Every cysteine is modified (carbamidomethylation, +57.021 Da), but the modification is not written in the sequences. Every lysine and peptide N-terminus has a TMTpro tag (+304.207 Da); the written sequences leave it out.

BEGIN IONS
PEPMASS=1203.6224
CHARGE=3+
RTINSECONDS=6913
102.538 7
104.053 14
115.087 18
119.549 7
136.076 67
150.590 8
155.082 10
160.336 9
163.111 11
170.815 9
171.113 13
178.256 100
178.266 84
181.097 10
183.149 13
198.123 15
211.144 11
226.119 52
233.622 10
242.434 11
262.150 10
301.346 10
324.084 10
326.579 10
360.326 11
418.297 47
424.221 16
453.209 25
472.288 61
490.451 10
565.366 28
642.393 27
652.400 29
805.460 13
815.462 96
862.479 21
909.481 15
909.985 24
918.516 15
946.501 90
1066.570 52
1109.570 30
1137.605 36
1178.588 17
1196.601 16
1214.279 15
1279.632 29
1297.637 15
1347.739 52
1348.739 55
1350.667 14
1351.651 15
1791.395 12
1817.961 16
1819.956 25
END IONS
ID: LFSYMYSTAPTPQPGTGGTPLAGFGYGLPISR
Certainty: high, 99%
Chemical formula: C161[13C]7H251N37[15N]2O47S; Monoisotopic mass: 3607.8346 Da; Error: +3.0 ppm; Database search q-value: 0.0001; Residues whose order the peaks leave open: A9-Q13, P14-T19, P20-L21, G23-F24, G27-L28, P29-I30, S31-R32
Annotated peaks:
- y2, 262.150
- y4, 472.288
- y6, 642.393
- y7, 805.460
- y8, 862.479
- y10, 1066.570
- y11, 1137.605
- y13, 1347.739
- y19, 1817.961
- y19^2, 909.481
- b1, 418.297
- b2, 565.366
- b3, 652.400
- b4, 815.462
- b5, 946.501
- b6, 1109.570
- b7, 1196.601
- b8, 1297.637
- b7-18, 1178.588
- b8-18, 1279.632
- b9-18, 1350.667
- internal PG, 155.082
- internal GL, 171.113
- internal PL-28, 183.149
- internal PQ-28, 198.123
- internal PL, 211.144
- internal PQ, 226.119
- internal PTPQ, 424.221
- imm M, 104.053
- imm Y, 136.076
- y19^2 13C, 909.985
- y13 13C, 1348.739

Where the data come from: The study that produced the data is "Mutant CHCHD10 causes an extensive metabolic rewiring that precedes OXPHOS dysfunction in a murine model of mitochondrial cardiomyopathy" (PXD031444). The sample was sourced from Mus musculus. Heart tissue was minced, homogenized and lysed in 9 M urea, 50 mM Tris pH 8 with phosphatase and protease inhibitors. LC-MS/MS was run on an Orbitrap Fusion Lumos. Sample details: material: heart. Peptides were produced with trypsin as the protease. The peptide ions were fragmented by HCD; the mass spectrometer was Orbitrap Fusion Lumos.